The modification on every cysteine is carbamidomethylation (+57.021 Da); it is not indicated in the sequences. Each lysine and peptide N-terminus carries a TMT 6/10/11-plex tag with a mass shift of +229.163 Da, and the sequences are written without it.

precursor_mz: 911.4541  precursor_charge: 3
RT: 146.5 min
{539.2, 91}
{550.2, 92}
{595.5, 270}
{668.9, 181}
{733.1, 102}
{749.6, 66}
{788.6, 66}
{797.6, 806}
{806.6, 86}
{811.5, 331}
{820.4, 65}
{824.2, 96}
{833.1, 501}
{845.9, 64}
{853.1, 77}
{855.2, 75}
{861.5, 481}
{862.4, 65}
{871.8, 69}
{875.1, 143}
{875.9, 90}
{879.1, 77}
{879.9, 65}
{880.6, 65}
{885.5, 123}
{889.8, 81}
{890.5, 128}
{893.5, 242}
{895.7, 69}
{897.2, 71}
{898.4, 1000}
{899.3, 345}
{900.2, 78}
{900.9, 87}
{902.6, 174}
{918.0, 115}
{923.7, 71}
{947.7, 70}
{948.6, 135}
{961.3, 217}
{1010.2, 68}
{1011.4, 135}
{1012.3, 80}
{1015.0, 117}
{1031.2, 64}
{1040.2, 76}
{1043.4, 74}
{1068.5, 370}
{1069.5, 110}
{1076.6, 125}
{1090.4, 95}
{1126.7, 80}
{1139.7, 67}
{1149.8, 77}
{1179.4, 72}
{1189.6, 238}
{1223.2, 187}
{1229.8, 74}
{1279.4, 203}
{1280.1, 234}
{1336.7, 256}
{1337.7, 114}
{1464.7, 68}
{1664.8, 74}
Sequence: VSEQFQQLFQEAGISCTDFIR
Chance of being right: 0.99
Close rivals: nothing close
Calculated monoisotopic mass: 2731.3479 Da
Precursor error: -2.7 ppm
Explained intensity: 68%
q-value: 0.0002
Neutral mass: 2731.340 Da
Residues the ladder does not order: V1-F5, C16-T17
Annotated peaks:
y4	550.2
y6	811.5
y7	898.4
y8	1011.4
y9	1068.5
b5	820.4
b7	1076.6
b8	1189.6
b8++	595.5
b9	1336.7
b9++	668.9
b10	1464.7
b10++	733.1
b11++	797.6
b12	1664.8
b12++	833.1
b13++	861.5
b14++	918.0
b15++	961.3
b18++	1149.8
b19++	1223.2
b20++	1280.1
b11-H2O++	788.6
b12-H2O++	824.2
b6 or y16-NH3++	948.6
y7 13C	899.3
y8 13C	1012.3
y9 13C	1069.5
b9 13C	1337.7

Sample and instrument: The sample material stems from Homo sapiens. Digestion was done with trypsin. Acquired on Orbitrap Fusion Lumos with CID. Fragment tolerance: 0.5 m/z.